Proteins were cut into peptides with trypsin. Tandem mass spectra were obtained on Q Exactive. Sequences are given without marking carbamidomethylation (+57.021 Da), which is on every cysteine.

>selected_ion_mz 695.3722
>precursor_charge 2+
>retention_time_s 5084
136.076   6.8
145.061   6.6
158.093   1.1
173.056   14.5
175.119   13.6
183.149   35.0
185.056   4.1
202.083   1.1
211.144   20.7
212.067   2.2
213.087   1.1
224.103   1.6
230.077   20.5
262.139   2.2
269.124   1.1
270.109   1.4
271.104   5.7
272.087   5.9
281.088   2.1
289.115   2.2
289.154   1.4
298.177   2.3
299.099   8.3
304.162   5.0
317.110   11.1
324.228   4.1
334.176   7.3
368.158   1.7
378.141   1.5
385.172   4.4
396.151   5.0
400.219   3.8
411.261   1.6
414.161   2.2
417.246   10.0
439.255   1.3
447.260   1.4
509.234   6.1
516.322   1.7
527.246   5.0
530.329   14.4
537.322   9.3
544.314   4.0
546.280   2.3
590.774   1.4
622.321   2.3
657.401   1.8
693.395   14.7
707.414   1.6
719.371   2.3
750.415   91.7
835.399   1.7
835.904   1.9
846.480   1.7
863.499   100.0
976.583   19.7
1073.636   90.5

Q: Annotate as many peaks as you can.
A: 136.076 [imm Y], 145.061 [a2], 158.093 [y1-NH3], 173.056 [b2], 175.119 [y1], 183.149 [internal PI-CO], 202.083 [a3], 211.144 [internal PI], 212.067 [b3-H2O], 230.077 [b3], 289.115 [a4], 298.177 [internal SPI], 299.099 [b4-H2O], 304.162 [y2], 317.110 [b4], 324.228 [internal PIL], 334.176 [internal LGY], 396.151 [b5-H2O], 400.219 [y3-NH3], 411.261 [internal SPIL], 414.161 [b5], 417.246 [y3], 447.260 [internal ILGY], 509.234 [b6-H2O], 527.246 [b6], 530.329 [y4], 537.322 [y9 2+], 544.314 [internal PILGY], 622.321 [b7-H2O], 657.401 [internal PILGYI], 693.395 [y5], 750.415 [y6], 846.480 [y7-NH3], 863.499 [y7], 976.583 [y8], 1073.636 [y9]

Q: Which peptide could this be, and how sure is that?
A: DGGSPILGYIIER [0.99]

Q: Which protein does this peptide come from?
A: Titin (Ttn, A2ASS6), residues 15107 to 15119.